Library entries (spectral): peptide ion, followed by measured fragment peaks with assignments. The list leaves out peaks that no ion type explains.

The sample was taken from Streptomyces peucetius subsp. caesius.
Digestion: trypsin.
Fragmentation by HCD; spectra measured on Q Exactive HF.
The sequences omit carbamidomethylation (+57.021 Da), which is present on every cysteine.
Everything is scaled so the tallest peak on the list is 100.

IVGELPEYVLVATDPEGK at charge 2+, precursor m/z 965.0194
{157.097, 11} VG internal
{185.165, 74} a2+
{187.072, 18} GE internal
{199.108, 16} PE-CO internal
{204.134, 16} y2+
{213.160, 48} b2+
{227.103, 28} PE internal
{243.134, 22} EL internal
{270.181, 27} b3+
{284.126, 8} PEG internal
{286.140, 40} VGE internal
{300.156, 64} GEL internal
{371.231, 31} a4+
{385.244, 7} LVAT internal
{390.166, 30} PEY internal
{399.224, 78} b4+
{430.230, 83} y4+
{484.316, 15} a5+
{489.236, 29} PEYV internal
{503.251, 7} LPEY internal
{512.309, 8} b5+
{545.256, 14} y5+
{602.320, 32} PEYVL internal
{646.304, 15} y6+
{701.387, 20} PEYVLV internal
{717.341, 42} y7+
{816.412, 28} y8+
{929.495, 26} y9+
{1028.561, 15} y10+
{1191.625, 15} y11+
{1417.720, 100} y13+
{1530.804, 7} y14+
Assignment confidence: 99%

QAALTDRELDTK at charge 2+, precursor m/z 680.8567
{101.071, 16} a1+
{129.103, 71} y1-H2O+
{130.087, 27} y1-NH3+
{147.113, 45} y1+
{172.108, 22} a2+
{182.092, 19} b2-H2O+
{183.076, 9} b2-NH3+
{200.103, 28} b2+
{230.150, 18} y2-H2O+
{248.161, 100} y2+
{253.128, 13} b3-H2O+
{254.112, 8} b3-NH3+
{271.140, 25} b3+
{363.188, 8} y3+
{514.260, 11} DREL internal
{548.277, 23} b10-H2O++
{671.855, 31} precursor-H2O++
{672.346, 46} precursor-NH3++
{761.411, 11} y6+
{885.434, 7} b8+
{977.488, 25} y8+
{1090.561, 18} y9+
{1095.541, 18} b10-H2O+
{1096.524, 47} b10-NH3+
{1113.555, 45} b10+
{1161.613, 23} y10+
Assignment confidence: 99%

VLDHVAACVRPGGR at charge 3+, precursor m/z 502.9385
{110.072, 37} imm(H)
{112.087, 5} imm(R-NH3)
{143.118, 11} VA-CO internal
{155.082, 28} PG internal
{171.113, 11} VA internal
{175.119, 25} y1+
{185.165, 39} a2+
{209.140, 13} HV-CO internal
{213.161, 10} b2+
{225.099, 11} DH-CO internal
{232.140, 7} y2+
{237.135, 8} HV internal
{253.093, 33} DH internal
{352.162, 12} DHV internal
{366.179, 9} LDH internal
{386.214, 19} y4+
{393.877, 41} y11+++
{432.221, 10} y12+++
{436.731, 11} y8++
{437.250, 10} a4+
{447.238, 5} b4-H2O+
{465.249, 10} b4+
{469.915, 9} y13+++
{472.249, 100} y9++
{521.783, 78} y10++
{590.313, 50} y11++
{638.821, 5} y12-H2O++
{639.319, 8} y12-NH3++
{647.825, 51} y12++
{704.378, 6} y13++
{926.459, 6} y9-NH3+
Assignment confidence: 99%